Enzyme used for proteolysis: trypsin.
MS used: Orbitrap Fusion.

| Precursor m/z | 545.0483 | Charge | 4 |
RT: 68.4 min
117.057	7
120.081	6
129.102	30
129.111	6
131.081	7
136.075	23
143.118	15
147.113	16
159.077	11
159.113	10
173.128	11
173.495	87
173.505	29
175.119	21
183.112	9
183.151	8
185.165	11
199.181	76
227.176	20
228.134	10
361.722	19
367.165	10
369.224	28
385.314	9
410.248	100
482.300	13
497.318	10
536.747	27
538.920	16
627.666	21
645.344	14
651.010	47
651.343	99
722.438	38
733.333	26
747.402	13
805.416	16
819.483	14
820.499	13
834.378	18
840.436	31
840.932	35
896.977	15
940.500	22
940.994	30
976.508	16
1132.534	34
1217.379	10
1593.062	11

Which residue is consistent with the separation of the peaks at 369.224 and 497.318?
The gap comes to 128.094. The residue that fits is lysine (K), residue mass 128.095.

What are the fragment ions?
y1 = 175.119, y3 = 369.224, y4 = 497.318, y6 = 722.438, y6++ = 361.722, y7 = 819.483, y7++ = 410.248, y12++ = 747.402, y14++ = 840.436, y15++ = 896.977, y16++ = 940.500, y17+++ = 651.010, b2 = 227.176, b15++ = 840.932, a2 = 199.181, internal AS-CO = 131.081, internal AS = 159.077, Y immonium = 136.075, y17+++ 13C = 651.343, y16++ 13C = 940.994

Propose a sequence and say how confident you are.
- IIASLADRPYEEPPQKPPR (high, 99%)

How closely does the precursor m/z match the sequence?
The calculated value is m/z 545.0483, and the resulting error is 0.0 ppm.